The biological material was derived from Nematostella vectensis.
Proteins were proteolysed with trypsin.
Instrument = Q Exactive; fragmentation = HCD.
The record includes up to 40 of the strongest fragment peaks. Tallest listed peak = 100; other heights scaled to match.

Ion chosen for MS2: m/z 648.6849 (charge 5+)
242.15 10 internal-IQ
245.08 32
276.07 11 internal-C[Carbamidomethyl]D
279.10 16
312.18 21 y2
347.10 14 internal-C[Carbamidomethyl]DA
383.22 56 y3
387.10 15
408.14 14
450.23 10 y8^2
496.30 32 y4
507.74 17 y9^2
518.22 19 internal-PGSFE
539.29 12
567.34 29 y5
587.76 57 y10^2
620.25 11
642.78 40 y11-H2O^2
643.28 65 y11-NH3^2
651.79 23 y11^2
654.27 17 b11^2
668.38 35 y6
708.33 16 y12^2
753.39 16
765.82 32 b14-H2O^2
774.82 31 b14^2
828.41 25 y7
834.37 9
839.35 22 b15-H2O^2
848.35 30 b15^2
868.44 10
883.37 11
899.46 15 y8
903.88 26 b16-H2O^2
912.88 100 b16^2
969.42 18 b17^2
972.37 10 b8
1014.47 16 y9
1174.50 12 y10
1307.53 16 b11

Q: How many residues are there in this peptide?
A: Residue count: 28.

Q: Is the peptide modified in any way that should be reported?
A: Yes. To be listed: carbamidomethylation on C19 and carbamidomethylation on C22.

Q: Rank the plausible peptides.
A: MTEEEQHSPHTPGSFEIQC[Carbamidomethyl]DAC[Carbamidomethyl]TAIAHR (prob. 99%)